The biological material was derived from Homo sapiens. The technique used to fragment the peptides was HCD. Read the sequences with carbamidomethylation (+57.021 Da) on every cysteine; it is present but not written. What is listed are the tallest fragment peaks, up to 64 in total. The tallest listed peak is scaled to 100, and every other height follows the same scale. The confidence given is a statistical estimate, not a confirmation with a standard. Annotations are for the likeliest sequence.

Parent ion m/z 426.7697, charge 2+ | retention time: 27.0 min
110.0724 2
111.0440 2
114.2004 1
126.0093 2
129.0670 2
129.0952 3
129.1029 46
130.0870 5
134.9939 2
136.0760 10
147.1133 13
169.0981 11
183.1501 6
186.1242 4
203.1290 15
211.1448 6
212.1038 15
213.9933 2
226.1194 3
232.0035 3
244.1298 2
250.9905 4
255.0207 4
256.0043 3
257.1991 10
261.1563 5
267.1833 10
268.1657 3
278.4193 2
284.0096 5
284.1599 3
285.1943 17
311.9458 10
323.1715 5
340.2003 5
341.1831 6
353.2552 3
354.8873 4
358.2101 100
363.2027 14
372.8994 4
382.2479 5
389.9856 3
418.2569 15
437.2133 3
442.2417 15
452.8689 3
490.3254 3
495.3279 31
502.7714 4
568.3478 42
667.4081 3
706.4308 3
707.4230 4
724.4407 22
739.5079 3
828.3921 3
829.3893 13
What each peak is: 147.11 -> y(1) | 261.16 -> y(2) | 358.21 -> y(3) | 568.35 -> y(5) | 667.41 -> y(6) | 724.44 -> y(7) | 186.12 -> b(2) | 285.19 -> b(3) | 382.25 -> b(4) | 495.33 -> b(5) | 706.43 -> b(7) | 129.10 -> y(1)-H2O | 130.09 -> y(1)-NH3 | 244.13 -> y(2)-NH3 | 340.20 -> y(3)-H2O | 341.18 -> y(3)-NH3 | 169.10 -> b(2)-NH3 | 267.18 -> b(3)-H2O | 268.17 -> b(3)-NH3 | 257.20 -> a(3) | 418.26 -> parent-NH3++ | 183.15 -> int(PI-CO) | 211.14 -> int(PI) | 212.10 -> int(PN)
Suggested sequence: KGVPIPNK 99%
Modified residues: none
Calculated mass: 851.5229 Da
Mass error: +2.3 ppm
Share of listed intensity explained: 71%
Backbone bonds with an ion: 7 of 7